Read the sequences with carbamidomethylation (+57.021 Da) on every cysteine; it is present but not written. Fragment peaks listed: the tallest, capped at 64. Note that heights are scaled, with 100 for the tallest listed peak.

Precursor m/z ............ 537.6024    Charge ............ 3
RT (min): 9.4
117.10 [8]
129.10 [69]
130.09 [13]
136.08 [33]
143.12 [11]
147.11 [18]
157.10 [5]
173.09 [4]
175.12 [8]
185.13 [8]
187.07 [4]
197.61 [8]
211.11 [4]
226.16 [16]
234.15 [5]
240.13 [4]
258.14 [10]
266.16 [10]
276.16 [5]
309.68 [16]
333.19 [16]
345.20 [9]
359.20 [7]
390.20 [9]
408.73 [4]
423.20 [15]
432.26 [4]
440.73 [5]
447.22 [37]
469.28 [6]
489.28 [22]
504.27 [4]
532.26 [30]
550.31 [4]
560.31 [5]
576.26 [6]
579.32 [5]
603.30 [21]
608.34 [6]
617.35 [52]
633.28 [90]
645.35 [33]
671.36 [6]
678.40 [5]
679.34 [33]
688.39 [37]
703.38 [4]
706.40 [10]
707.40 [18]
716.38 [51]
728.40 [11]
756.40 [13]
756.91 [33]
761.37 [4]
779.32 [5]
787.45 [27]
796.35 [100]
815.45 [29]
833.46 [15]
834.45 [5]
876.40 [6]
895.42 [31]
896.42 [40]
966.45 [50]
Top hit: HKEHIAVYGEGNEK
Certainty: very strong, 99%
Calculated mass: 1609.7849 Da; Error: +0.3 ppm; Explained intensity: 65%; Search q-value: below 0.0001; Protein: Glutamine synthetase (SMACR_09041, A0A8S8ZJC2); Protein positions: 284-297; Taxon: Sordaria macrospora; Measured neutral mass: 1609.785 Da
Peak labels:
y1-H2O: 129.10
y1-NH3: 130.09
imm(Y): 136.08
y1: 147.11
internal IA: 185.13
internal GE: 187.07
y2-H2O: 258.14
b2: 266.16
y2: 276.16
y3: 390.20
y4: 447.22
a4: 504.27
b4: 532.26
y5: 576.26
a5: 617.35
y6: 633.28
b5: 645.35
a6: 688.39
b6: 716.38
y7-NH3: 779.32
a7: 787.45
y7: 796.35
b7: 815.45
y8: 895.42
y9: 966.45

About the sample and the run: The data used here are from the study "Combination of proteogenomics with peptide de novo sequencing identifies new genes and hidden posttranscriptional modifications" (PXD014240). Biological source: Sordaria macrospora. Sample conditions: strain: R19027 (wild type); genotype: wild type; genome: PRJNA391581; material: mycelium; time: 7 days; medium: BMM liquid medium; method: trypsin digestion, pH 8. Protease used: trypsin.